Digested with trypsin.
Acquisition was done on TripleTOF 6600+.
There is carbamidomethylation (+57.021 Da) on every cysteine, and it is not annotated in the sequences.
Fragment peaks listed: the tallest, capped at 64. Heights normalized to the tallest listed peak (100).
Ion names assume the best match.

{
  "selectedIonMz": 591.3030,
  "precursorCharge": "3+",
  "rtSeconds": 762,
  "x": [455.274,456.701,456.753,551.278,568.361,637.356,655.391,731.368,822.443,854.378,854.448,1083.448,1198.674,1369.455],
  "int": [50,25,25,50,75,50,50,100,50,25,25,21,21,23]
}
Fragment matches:
731.37	y6
568.36	b6
455.27	b5
655.39	b7
Proposed sequence: RAVAGISEEQEEIANR
Estimated confidence: good, 90%
Mods: none; Chemical formula: C72H122N24O28; Monoisotopic mass: 1770.8860 Da; Error: +0.6 ppm; Intensity explained: 47%; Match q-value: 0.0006; Stretches of unproven order: R1-G5, E8-Q10, E11-R16